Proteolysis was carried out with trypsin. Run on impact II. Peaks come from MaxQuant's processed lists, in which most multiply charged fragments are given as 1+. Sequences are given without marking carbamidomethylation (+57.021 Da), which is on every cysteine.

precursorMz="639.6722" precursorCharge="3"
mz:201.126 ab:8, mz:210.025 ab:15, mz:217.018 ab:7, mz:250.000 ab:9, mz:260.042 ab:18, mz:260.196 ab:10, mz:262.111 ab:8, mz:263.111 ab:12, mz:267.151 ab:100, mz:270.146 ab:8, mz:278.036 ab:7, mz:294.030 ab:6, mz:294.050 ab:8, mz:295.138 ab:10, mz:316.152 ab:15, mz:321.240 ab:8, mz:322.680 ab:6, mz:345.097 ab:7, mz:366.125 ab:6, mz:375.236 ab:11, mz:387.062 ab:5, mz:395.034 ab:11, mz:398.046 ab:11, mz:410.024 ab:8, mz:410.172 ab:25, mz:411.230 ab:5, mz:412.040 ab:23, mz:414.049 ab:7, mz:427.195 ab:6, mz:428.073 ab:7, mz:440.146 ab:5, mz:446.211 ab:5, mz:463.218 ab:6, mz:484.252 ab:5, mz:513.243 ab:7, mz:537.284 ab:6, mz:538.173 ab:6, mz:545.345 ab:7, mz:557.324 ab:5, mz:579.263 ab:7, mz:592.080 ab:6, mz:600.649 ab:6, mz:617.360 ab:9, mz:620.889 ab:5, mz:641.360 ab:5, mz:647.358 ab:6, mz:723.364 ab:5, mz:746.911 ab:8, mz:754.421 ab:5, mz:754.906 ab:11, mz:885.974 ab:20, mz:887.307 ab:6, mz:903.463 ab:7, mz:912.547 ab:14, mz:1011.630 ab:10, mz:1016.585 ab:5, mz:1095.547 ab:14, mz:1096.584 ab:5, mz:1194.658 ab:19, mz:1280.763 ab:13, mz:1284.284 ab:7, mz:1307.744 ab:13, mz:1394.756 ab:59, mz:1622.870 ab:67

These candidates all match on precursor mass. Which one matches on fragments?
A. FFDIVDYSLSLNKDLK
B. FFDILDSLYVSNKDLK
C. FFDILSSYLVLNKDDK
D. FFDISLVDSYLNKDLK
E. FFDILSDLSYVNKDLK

D fits best. b and y ions with a match: 6 for A, 6 for B, 6 for C, 10 for D and 8 for E.

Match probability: 0.99
Ions assigned: 260.196 (y2), 267.151 (a2), 316.152 (DIS internal), 410.172 (b3), 463.218 (FDIS internal), 617.360 (y5), 723.364 (b6), 754.421 (y13++), 1095.547 (y9), 1194.658 (y10), 1307.744 (y11), 1394.756 (y12), 1622.870 (y14)